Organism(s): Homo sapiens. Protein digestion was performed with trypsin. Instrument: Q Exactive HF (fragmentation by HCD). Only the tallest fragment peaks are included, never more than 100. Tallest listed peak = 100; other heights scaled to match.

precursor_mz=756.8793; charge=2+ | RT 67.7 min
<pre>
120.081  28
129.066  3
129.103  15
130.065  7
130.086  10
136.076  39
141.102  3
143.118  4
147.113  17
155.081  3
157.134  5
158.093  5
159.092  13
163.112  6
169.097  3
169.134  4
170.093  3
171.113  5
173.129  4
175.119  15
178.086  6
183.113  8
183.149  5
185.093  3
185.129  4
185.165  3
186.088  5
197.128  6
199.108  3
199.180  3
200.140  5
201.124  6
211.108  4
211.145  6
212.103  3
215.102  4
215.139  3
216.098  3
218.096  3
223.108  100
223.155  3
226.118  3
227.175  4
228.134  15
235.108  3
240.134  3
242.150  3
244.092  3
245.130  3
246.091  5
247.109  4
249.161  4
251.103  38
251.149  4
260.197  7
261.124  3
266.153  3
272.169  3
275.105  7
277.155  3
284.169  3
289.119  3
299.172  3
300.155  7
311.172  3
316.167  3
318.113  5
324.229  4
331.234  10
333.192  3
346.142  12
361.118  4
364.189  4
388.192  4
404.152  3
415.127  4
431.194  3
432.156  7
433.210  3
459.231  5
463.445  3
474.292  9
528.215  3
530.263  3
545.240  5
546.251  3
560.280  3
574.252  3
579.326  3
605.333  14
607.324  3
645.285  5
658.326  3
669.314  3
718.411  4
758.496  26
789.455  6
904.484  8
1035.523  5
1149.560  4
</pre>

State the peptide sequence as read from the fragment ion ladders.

The precursor at m/z 756.8793, charge 2+, has a neutral mass of 1511.744 Da.

y series from the C-terminal end, starting value H2O + H+ (19.018):
y1 147.113: +128.095 = K
y2 260.197: +113.084 = L/I
y3 331.234: +71.037 = A
y4 474.292: +143.058 = E(+14.02)
y5 605.333: +131.041 = M
y6 718.411: +113.078 = L/I
y7 789.455: +71.044 = A
y8 904.484: +115.029 = D
y9 1035.523: +131.039 = M
y10 1149.560: +114.037 = N
MH+ minus the last y ion: 363.19 = a gap of unknown composition

b-ion ladder, read starting at the N-terminus, from a single proton (1.007):
b2 251.103: +250.096 = a gap that fits C + F, or S + Y (order open)
b3 364.189: +113.086 = L/I

Result: <250.096>LNMDALME[Methyl]ALK, incomplete where a mass is shown. L is written for L/I.

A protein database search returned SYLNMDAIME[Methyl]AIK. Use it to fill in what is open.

250.096: SY, 250.095 by calculation
Calculated mass 1511.736 Da; observed 1511.744 Da.

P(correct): 90%
Assignments: y1 (147.11), y2 (260.20), y3 (331.23), y4 (474.29), y5 (605.33), y6 (718.41), y7 (789.46), y8 (904.48), y9 (1035.52), y10 (1149.56), b2 (251.10), b3 (364.19), y1-H2O (129.10), y1-NH3 (130.09), a2 (223.11), int DAI (300.16), int AIM (316.17), int MDA (318.11), int ME[Methyl]A (346.14), int NMD (361.12), int IME[Methyl] (388.19), int MDAI (431.19), int NMDA (432.16), int AIME[Methyl] (459.23), Imm-Y (136.08)